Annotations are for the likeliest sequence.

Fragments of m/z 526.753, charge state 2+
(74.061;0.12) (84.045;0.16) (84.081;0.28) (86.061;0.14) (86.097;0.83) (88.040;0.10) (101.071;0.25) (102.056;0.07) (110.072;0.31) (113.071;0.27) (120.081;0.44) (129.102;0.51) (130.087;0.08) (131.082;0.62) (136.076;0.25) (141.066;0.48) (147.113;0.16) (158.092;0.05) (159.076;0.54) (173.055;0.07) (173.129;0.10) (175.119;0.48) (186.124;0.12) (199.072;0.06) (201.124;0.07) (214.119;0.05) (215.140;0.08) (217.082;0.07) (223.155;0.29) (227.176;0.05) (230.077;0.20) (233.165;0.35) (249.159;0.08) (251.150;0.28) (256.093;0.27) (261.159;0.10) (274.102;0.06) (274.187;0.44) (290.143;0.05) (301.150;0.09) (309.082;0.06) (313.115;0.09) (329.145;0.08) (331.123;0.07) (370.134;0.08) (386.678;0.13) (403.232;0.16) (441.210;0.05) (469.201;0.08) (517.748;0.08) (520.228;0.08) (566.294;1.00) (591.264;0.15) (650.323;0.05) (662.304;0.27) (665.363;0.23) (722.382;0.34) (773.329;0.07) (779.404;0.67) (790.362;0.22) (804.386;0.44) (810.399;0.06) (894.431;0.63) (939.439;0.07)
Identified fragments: y4 566.294, y7 779.404, y8 894.431, a2 131.082, b2 159.076, b2-H2O 141.066, y1 175.119, y2 274.187, y6 722.382, b3-H2O 256.093, immonium Y 136.076, y5 665.363, internal-DGG 230.077, immonium E-H2O 84.045, y3 403.232, immonium T 74.061, immonium D 88.040, b4-H2O 313.115, b5-H2O 370.134, internal-DGGV 329.145, parent-H2O++ 517.748, b6-H2O 469.201, internal-TD 217.082, internal-DG 173.055, immonium E 102.056, b4 331.123, b3 274.102, internal-TD-H2O 199.072, internal-GGV 214.119, y1-NH3 158.092
Matches:
1. GTDGGVYEVR - 99%
Modifications: none | Cleavages seen: 8 of 9 | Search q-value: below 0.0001 | Precursor neutral mass: 1051.491 Da
Further peaks fit a co-eluting peptide: FLQAANAC(cam)R [z=2] - b2 261.159, y4 520.228, y5 591.264, y6 662.304, y7 790.362

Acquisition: Species: Nasonia vitripennis. The proteins had been digested by trypsin. Instrument used: Q Exactive HF.